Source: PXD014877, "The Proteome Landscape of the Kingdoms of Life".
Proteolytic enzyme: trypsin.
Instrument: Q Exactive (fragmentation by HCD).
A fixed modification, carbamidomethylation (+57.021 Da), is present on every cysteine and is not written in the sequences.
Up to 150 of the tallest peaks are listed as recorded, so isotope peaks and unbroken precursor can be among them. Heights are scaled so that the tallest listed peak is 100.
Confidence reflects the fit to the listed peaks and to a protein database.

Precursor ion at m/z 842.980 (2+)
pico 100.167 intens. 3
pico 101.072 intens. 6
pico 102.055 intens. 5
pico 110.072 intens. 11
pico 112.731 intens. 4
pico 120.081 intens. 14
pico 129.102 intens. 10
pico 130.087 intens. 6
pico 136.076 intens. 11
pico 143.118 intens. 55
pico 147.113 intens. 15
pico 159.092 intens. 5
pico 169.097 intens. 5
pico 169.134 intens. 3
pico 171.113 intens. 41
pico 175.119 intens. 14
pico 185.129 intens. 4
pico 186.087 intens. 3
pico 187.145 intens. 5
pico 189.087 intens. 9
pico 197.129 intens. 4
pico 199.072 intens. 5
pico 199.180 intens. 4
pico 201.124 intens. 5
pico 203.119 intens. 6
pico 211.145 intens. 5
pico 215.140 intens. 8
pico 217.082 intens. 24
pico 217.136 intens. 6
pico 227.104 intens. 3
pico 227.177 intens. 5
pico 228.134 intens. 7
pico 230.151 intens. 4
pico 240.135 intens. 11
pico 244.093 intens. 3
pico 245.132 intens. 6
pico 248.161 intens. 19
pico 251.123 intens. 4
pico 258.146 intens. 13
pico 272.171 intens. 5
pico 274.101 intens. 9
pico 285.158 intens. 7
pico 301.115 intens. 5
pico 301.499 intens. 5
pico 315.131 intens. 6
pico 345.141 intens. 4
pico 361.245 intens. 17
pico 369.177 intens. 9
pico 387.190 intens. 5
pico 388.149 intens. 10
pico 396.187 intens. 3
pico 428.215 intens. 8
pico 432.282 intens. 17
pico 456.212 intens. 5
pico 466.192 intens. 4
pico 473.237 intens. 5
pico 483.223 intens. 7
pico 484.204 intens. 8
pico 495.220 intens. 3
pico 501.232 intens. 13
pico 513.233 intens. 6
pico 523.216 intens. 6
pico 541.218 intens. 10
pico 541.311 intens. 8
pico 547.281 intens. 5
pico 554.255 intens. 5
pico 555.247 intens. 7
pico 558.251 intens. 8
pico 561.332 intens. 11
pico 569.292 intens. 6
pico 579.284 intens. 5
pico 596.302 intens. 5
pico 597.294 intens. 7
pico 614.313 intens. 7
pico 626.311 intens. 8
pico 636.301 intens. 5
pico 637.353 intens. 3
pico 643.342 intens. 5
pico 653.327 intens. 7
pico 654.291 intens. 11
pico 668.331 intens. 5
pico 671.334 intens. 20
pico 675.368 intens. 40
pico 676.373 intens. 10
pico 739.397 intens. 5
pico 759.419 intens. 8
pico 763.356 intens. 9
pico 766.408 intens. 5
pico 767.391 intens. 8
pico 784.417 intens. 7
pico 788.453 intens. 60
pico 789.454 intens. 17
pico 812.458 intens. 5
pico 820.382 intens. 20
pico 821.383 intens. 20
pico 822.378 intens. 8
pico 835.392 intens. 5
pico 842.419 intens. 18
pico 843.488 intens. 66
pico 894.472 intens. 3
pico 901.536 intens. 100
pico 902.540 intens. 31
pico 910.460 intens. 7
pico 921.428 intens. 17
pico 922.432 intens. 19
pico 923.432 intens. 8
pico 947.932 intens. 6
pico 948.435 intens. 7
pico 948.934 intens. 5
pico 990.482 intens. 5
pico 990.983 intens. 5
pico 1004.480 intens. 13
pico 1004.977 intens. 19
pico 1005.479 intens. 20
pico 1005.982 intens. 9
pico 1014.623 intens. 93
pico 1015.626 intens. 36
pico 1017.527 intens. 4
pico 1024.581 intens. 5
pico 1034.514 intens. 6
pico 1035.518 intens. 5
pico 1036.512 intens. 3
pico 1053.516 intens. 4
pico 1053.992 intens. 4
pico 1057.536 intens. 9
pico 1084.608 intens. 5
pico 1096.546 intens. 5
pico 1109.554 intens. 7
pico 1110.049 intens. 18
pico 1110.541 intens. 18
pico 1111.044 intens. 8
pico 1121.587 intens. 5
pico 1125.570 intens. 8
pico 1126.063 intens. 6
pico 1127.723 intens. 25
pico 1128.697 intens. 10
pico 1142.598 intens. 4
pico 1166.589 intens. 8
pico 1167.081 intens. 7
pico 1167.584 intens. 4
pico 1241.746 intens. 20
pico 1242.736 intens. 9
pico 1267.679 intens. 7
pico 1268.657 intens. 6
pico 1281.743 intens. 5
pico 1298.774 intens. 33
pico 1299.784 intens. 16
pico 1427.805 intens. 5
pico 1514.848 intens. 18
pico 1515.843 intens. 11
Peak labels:
901.536,y8+
1014.623,y9+
788.453,y7+
143.118,a2+
171.113,b2+
675.368,y6+
1015.626,y9+ isotope
1298.774,y12+
902.540,y8+ isotope
217.082,int SE
1241.746,y11+
671.334,b7+
248.161,y2+
1514.848,y14+
361.245,y3+
789.454,y7+ isotope
432.282,y4+
1299.784,y12+ isotope
147.113,y1+
258.146,b3+
1515.843,y14+ isotope
561.332,y5+
240.135,b3-H2O+
676.373,y6+ isotope
388.149,int SEGN
129.102,y1-H2O+
189.087,int SE-CO
274.101,int SEG
369.177,b4-H2O+
215.140,int LT
767.391,b8-NH3+
428.215,int LNEA
558.251,b6+
285.158,int GNL
653.327,b7-H2O+
784.417,b8+
228.134,int NL
315.131,int NEA
130.087,y1-NH3+
766.408,b8-H2O+
187.145,int LT-CO
387.190,b4+
227.177,int LL
1281.743,y12-NH3+
301.115,int EGN
1427.805,y13+
102.055,E immonium
643.342,a7+
199.072,int SE-H2O
185.129,int AL
230.151,a3+
197.129,int LT-H2O
199.180,int LL-CO
244.093,int NE
Top candidate: AVSEGNLLLLNEALTK 0.99
PTMs: none
Bonds covered: 14 of 15
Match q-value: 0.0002
Measured neutral mass: 1683.945 Da
Residues the ladder does not order: A1-V2